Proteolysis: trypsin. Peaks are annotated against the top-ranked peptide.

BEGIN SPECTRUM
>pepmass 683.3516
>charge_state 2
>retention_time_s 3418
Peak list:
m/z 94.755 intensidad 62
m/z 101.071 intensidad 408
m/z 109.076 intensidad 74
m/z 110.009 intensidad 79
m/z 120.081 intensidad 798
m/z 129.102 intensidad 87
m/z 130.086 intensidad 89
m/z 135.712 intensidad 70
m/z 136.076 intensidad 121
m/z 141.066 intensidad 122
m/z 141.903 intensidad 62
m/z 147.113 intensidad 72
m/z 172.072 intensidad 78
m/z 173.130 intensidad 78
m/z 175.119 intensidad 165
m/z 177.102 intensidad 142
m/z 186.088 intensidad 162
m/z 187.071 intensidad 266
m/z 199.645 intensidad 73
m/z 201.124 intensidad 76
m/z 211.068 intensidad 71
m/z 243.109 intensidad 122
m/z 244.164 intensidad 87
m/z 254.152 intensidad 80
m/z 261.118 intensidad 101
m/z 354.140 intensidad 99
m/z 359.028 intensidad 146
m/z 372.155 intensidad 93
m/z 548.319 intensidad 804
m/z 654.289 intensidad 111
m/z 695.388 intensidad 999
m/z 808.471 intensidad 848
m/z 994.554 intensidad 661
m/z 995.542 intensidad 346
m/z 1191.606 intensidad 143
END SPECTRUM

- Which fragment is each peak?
  imm(Q) (101.071); imm(F) (120.081); imm(Y) (136.076); y1 (175.119); internal GQ (186.088); b2 (187.071); b4-H2O (354.140); b4 (372.155); y4 (548.319); b6-NH3 (654.289); y5 (695.388); y6 (808.471); y7 (994.554); y7 isotope (995.542)

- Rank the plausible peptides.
  - ADGQWLFPIYR (0.99)

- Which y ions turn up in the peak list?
  y1, y4, y5, y6 and y7.

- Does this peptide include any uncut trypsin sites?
  No site was missed.